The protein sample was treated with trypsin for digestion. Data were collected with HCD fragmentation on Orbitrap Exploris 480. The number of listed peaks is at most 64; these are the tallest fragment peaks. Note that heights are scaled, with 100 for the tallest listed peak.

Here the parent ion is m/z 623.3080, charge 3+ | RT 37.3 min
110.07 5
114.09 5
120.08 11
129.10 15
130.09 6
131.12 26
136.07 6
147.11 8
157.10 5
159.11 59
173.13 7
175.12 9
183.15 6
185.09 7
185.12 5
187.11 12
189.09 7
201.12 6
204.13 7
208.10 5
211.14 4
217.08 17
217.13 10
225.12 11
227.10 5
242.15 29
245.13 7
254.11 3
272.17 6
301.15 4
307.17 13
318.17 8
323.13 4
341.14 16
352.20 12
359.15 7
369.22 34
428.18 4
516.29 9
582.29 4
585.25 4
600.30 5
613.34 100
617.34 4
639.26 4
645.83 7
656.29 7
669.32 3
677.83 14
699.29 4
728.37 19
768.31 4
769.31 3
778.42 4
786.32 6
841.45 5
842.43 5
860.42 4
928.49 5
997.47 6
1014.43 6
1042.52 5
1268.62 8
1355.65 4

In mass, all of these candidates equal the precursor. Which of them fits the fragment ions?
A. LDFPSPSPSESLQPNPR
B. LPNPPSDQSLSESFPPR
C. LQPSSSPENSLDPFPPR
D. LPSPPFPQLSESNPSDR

LQPSSSPENSLDPFPPR, candidate C. Count the b and y ions that match: 2 for A, 6 for B, 15 for C and 2 for D.

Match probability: 0.99
Peak assignments: {"immonium F": 120.08, "internal PS-CO": 157.10, "internal SL-CO": 173.13, "y(1)": 175.12, "internal PS": 185.09, "y(3)(2+)": 185.12, "internal SL": 201.12, "internal PF-CO": 217.13, "b(2)-NH3": 225.12, "internal PE": 227.10, "b(2)": 242.15, "internal PF": 245.13, "y(2)": 272.17, "y(5)(2+)": 307.17, "internal PEN-H2O": 323.13, "internal PEN": 341.14, "y(3)-NH3": 352.20, "internal PSSS": 359.15, "y(3)": 369.22, "internal SPEN": 428.18, "y(4)": 516.29, "b(6)-H2O": 582.29, "internal PSSSPE": 585.25, "b(6)": 600.30, "y(5)": 613.34, "internal PENSLD": 656.29, "y(12)-H2O(2+)": 669.32, "y(6)": 728.37, "y(7)": 841.45, "y(8)": 928.49, "y(9)": 1042.52, "y(11)": 1268.62, "y(12)": 1355.65}